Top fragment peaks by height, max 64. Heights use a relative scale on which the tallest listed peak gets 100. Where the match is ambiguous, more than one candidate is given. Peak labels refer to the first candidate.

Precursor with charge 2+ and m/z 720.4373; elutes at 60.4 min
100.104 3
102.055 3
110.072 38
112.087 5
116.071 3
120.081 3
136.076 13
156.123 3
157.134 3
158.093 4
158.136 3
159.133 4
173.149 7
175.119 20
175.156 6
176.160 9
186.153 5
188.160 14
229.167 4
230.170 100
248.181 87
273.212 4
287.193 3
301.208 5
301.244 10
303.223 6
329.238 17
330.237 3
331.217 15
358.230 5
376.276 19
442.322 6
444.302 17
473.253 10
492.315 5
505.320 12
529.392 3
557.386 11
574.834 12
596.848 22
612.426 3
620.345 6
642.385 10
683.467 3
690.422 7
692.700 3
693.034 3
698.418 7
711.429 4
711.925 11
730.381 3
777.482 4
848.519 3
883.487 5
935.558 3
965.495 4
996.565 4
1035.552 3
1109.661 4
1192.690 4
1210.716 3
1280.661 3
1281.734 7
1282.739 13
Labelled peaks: intact tag (230.170); imm. H (110.072); y1+ (376.276); b1+ (329.238); y2+ (505.320); parent-NH3++ (711.925); a1+ (301.244); y3+ (620.345); b2+ (442.322); parent-H2O++ (711.429); b7+ (935.558); b4+ (612.426); b5+ (683.467); imm. E (102.055)
Best match: (+229.16)-VILGAHN(+0.98)EK(+229.16)
Probability correct: 0.85
Other possibilities: none found
Mods: a TMT 6/10/11-plex tag on the N-terminus, deamidation on N7 and a TMT 6/10/11-plex tag on K9
Elemental formula: C59[13C]8H112N14[15N]2O18
Error: +3.5 ppm
Bonds covered: 7 of 8
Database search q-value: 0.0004
Organism: Bos taurus
Stretches of unproven order: L3-G4

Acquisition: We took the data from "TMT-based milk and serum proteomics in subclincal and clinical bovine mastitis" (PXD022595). Origin (species): Bos taurus. Recorded for this sample: material: serum. The sample was digested using trypsin. Instrument of acquisition: Q Exactive.